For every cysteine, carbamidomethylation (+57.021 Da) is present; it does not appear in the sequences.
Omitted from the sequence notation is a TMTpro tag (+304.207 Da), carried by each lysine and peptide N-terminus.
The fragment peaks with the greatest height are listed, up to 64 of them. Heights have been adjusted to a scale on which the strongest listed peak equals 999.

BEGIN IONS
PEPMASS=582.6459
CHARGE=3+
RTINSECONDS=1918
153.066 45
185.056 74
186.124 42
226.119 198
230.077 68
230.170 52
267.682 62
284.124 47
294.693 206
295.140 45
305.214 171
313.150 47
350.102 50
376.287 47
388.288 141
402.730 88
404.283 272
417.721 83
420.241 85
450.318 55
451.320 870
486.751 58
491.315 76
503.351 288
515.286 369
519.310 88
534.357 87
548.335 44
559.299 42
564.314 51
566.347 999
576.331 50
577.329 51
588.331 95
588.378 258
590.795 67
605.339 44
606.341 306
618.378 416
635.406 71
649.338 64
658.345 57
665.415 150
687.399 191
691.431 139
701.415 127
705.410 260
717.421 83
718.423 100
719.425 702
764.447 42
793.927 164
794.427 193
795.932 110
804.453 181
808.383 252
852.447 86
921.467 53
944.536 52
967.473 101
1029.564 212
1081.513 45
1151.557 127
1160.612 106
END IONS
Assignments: y(1) +K (451.320) | y(2) +D (566.347) | y(3) +V (665.415) | b(1) +V (404.283) | b(2) +V (503.351) | b(3) +D (618.378) | b(4) +S (705.410) | b(5) +M(+15.99) (852.447) | b(6) +D (967.473) | b(7) +N (1081.513) | y(2)-H2O (548.335) | b(4)-H2O (687.399) | a(1) (376.287) | internal DSM(+15.99) (350.102) | cleaved tag (305.214)
Suggested sequence: VVDSM(+15.99)DNVDK
Confidence: 99%
PTMs: oxidation on M5 | Chemical formula: C61[13C]14H126N14[15N]4O26S | Precursor error: -0.2 ppm | Matched intensity: 41% | Cleavages seen: 9 of 9 | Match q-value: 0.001 | Protein: Large ribosomal subunit protein uL29m (Mrpl47, Q8K2Y7) | Location: 137-146 | Taxon: Mus musculus | Precursor neutral mass: 1744.916 Da

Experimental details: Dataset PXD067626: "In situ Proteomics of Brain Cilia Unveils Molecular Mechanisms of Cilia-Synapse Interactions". The biological material was derived from Mus musculus. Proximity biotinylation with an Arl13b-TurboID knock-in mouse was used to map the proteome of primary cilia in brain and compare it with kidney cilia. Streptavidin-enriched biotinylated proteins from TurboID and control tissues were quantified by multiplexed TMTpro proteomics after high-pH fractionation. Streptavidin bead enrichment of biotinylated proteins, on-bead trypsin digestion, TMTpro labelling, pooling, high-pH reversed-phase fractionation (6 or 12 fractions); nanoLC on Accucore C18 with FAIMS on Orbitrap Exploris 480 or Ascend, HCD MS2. The sample: extract: streptavidin-enriched biotinylated proteins; fraction: fraction 4. The proteins underwent trypsin digestion. Fragmentation was carried out by HCD.